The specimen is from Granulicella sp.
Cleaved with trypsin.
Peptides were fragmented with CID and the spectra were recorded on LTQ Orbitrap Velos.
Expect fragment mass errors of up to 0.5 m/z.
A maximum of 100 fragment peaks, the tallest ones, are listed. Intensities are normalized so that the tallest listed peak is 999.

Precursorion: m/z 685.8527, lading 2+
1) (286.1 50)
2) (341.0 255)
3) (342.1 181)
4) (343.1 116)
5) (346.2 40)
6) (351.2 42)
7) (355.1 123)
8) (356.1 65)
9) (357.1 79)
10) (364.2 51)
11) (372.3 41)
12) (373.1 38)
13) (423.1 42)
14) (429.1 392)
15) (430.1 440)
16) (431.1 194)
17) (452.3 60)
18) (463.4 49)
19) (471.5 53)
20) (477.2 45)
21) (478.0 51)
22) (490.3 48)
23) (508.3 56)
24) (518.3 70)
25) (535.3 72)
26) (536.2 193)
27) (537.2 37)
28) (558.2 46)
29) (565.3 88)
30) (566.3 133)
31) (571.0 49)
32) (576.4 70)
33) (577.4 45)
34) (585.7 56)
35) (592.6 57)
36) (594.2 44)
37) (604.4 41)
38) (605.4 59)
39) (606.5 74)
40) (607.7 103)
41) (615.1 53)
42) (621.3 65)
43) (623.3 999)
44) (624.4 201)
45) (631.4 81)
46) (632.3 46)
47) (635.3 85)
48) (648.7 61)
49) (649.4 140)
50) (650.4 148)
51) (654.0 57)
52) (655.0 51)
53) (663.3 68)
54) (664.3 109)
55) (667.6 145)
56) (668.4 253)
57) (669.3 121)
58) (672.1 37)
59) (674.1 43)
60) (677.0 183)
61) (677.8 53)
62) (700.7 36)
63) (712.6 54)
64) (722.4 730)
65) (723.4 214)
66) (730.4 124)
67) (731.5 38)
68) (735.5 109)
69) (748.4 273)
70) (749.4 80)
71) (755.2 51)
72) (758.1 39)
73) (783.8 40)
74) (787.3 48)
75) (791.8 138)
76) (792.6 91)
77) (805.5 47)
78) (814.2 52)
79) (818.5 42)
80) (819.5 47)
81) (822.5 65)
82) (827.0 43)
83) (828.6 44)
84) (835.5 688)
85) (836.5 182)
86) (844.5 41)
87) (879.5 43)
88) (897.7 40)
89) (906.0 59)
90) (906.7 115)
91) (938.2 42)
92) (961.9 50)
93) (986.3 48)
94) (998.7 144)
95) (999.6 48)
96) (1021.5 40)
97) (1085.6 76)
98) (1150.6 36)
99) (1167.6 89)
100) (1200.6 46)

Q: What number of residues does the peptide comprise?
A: A total of 13 residues.

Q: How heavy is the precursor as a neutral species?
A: 1369.691 Da, found by subtracting 1.00728 from the m/z and multiplying the difference by 2.

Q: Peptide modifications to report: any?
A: No modifications to list.

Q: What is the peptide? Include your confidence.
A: LGDSYIVGNTFGK
Assignment confidence: confident

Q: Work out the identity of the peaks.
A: [(623.3, "y6"), (722.4, "y7"), (835.5, "y8"), (748.4, "b7"), (723.4, "y7 M+1"), (624.4, "y6 M+1"), (536.2, "b5"), (677.0, "precursor-18(2+)"), (836.5, "y8 M+1"), (998.7, "y9"), (649.4, "b6"), (566.3, "y5"), (730.4, "b7-18"), (1167.6, "b11"), (631.4, "b6-18"), (749.4, "b7 M+1"), (1085.6, "y10"), (518.3, "b5-18"), (452.3, "y4"), (605.4, "y6-18"), (508.3, "a5"), (286.1, "b3"), (999.6, "y9 M+1"), (787.3, "b8-18"), (805.5, "b8"), (1200.6, "y11"), (818.5, "y8-17"), (351.2, "y3"), (731.5, "b7-18 M+1"), (537.2, "b5 M+1"), (1150.6, "b11-17")]

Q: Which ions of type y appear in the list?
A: y3, y4, y5, y6, y7, y8, y9, y10 and y11.

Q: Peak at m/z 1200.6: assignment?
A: At m/z 1200.6: y11, corresponding to the last 11 residues (DSYIVGNTFGK), charge 1+.

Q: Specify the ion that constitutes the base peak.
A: m/z 623.3 is assigned as y6, that is, the last 6 residues (GNTFGK), charge 1+.

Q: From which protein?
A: Translation initiation factor IF-2 (infB, A0A7W7Z9V0, Granulicella aggregans), residues 746 to 758.